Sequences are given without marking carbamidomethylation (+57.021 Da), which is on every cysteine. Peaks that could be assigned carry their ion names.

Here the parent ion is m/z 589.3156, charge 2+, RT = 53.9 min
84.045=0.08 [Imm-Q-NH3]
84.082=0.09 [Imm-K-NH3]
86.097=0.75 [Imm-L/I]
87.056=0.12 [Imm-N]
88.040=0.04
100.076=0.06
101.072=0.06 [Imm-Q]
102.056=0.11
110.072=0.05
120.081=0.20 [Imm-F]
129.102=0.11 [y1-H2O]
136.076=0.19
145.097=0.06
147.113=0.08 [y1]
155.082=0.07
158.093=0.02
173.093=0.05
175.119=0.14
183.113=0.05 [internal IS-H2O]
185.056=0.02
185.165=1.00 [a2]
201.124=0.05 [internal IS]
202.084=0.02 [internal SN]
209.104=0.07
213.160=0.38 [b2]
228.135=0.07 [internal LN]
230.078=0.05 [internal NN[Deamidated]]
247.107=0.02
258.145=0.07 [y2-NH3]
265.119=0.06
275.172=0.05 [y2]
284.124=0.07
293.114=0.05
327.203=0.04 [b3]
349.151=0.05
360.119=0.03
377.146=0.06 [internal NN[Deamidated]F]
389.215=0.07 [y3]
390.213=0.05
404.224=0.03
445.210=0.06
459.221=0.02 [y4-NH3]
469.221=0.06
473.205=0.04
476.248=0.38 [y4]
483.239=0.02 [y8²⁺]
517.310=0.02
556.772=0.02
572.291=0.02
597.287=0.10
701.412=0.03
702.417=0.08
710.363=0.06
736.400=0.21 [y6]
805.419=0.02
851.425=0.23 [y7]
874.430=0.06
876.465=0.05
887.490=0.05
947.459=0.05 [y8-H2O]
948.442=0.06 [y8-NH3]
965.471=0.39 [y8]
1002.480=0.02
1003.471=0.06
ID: VLNN[Deamidated]FISNQK (near certain, 99%)
Mods: deamidation on N4
Mass error: +2.3 ppm
Order not fixed by the main ion series: V1-L2, F5-I6

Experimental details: Source organism: Homo sapiens. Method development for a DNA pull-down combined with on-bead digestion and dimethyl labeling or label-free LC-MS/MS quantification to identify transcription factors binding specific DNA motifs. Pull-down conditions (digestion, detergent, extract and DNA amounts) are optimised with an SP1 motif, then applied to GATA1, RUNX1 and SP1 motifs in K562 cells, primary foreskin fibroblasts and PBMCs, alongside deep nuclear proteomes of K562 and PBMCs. Digested with trypsin. The peptide ions were fragmented by HCD.